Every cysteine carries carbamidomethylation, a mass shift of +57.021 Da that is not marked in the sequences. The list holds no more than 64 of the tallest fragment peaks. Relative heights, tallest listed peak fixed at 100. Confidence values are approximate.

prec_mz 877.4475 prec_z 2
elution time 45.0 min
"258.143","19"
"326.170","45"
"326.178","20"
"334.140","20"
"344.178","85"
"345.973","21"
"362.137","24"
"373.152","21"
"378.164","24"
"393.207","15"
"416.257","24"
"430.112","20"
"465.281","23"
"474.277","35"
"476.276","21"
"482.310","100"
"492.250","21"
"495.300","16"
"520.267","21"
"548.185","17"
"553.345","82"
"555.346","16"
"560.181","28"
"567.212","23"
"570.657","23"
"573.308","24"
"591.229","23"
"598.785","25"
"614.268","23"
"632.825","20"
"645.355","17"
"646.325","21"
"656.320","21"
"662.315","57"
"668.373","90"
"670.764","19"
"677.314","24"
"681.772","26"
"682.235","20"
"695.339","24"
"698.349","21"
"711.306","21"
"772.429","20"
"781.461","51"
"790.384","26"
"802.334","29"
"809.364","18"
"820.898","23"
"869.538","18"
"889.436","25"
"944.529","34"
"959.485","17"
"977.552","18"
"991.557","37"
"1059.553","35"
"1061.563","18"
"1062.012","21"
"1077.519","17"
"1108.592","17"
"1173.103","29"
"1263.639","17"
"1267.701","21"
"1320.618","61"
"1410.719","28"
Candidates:
1) ITEFGFDYLDAPPLR - 99%
Mods: none
Molecular formula: C83H120N18O24
Mass error: +4.6 ppm
Bonds covered: 9 of 14
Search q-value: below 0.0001
Measured neutral mass: 1752.880 Da
Order taken from the database: T2-E3, G5-F6, P12-R15
Peak labels: b(3)-H2O+ = 326.170, int(EFG) = 334.140, b(3)+ = 344.178, int(TEF) = 378.164, y(4)-NH3+ = 465.281, y(4)+ = 482.310, y(5)+ = 553.345, y(6)+ = 668.373, b(6)+ = 695.339, y(7)+ = 781.461, y(14)++ = 820.898, y(8)+ = 944.529, y(9)+ = 1059.553, y(11)+ = 1263.639, y(12)+ = 1410.719

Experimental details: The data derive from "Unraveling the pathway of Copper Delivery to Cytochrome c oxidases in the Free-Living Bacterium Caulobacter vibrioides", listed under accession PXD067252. The sample was prepared from Caulobacter vibrioides NA1000. Experimental condition: strain: NA1000; material: whole cells. The protease used was trypsin. Source instrument: timsTOF Pro.